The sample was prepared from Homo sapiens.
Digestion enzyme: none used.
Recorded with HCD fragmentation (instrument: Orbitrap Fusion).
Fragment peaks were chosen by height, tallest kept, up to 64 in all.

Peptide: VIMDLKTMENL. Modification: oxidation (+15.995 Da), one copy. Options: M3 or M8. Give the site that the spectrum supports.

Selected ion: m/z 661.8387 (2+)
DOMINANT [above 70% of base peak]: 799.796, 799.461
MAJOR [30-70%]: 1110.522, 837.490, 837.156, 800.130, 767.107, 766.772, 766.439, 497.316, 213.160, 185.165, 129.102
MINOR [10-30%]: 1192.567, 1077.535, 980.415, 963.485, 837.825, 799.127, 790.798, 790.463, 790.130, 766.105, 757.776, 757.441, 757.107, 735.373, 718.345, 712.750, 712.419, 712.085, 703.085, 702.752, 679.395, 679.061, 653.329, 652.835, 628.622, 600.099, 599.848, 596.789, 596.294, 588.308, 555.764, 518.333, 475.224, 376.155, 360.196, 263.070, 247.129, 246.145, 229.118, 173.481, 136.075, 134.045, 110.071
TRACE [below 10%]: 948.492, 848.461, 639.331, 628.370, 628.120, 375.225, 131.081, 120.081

VIM(ox)DLKTMENL, with M3 as the site. It is M3, and not M8, that fits b5 at 588.308, y6 at 735.373 and y8 at 963.485.

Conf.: 99%
Labelled peaks: 185.17 a2, 213.16 b2, 229.12 y2-NH3, 246.15 y2, 360.20 b3, 376.16 int(IM(ox)D), 475.22 b4, 555.76 y9²⁺, 588.31 b5, 596.29 b10²⁺, 652.84 precursor-H2O²⁺, 653.33 precursor-NH3²⁺, 718.35 y6-NH3, 735.37 y6, 848.46 y7, 948.49 b8, 963.49 y8, 1077.54 b9, 1110.52 y9